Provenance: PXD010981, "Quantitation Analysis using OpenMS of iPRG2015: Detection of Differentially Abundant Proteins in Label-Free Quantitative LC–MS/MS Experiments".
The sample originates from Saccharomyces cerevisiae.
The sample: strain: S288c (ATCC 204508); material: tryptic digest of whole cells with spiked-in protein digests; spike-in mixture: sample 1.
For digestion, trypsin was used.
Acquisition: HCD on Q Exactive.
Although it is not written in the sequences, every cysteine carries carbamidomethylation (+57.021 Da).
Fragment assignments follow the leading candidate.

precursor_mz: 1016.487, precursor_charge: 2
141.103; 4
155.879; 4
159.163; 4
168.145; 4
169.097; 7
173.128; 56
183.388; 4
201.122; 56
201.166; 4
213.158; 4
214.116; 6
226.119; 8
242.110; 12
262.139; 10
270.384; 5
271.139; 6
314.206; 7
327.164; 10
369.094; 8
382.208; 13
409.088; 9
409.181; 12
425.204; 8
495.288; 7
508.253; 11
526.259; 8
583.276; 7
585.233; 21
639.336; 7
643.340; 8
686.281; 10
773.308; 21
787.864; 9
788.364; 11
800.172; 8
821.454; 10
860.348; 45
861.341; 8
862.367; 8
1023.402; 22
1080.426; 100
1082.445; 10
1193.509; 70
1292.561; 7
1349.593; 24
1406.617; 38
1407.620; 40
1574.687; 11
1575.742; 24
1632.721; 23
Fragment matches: PA-CO internal at 141.10; PA internal at 169.10; a2 at 173.13; b2 at 201.12; VI internal at 213.16; GGV internal at 214.12; GPA internal at 226.12; y2 at 262.14; b3 at 314.21; PAGGV internal at 382.21; y3 at 425.20; PAGGVI internal at 495.29; y4 at 585.23; y5 at 686.28; y6 at 773.31; y15^2+ at 787.86; y15^2+ 13C at 788.36; b10-H2O at 821.45; y7 at 860.35; y8 at 1023.40; y9 at 1080.43; y10 at 1193.51; y11 at 1292.56; y12 at 1349.59; y13 at 1406.62; y13 13C at 1407.62; y15 at 1574.69
Putative peptide: SILSGPAGGVIGYSSTCYDK [0.99]
PTMs: only the fixed ones | Monoisotopic mass: 2030.9619 Da | Matched intensity: 75% | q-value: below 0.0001 | Organism: Saccharomyces cerevisiae | Precursor neutral mass: 2030.959 Da